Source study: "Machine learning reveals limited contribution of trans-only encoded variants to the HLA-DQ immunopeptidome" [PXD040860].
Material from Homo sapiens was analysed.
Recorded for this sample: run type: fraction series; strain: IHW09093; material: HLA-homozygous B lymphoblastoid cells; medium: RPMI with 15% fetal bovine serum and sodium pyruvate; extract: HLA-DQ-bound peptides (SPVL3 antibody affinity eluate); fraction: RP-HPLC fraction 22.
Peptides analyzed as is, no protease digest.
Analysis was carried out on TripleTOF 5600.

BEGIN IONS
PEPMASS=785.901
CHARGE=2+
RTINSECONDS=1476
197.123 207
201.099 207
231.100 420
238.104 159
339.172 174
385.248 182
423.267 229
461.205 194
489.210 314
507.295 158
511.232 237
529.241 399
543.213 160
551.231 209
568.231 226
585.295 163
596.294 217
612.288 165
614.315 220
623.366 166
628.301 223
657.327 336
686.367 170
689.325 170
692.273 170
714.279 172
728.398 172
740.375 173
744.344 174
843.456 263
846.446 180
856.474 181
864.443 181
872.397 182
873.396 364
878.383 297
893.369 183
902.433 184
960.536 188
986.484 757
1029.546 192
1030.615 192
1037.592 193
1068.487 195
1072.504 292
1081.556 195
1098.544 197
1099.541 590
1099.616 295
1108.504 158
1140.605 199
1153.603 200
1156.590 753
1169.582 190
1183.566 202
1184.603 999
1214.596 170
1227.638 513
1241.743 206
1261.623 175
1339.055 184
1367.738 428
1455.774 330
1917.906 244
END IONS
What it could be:
1. KDDVAQTDLLQIDP (0.99)
Intensity explained: 25%; Bond coverage: 7 of 13; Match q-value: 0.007; Protein's organism: Homo sapiens; Precursor neutral mass: 1569.787 Da
Assignments:
- y2, 231.100
- b6, 657.327
- b8, 873.396
- b9, 986.484
- b10, 1099.541
- b11, 1227.638
- b11++, 614.315
- b13, 1455.774
- b13++, 728.398
- b7-H2O, 740.375
- b10-H2O, 1081.556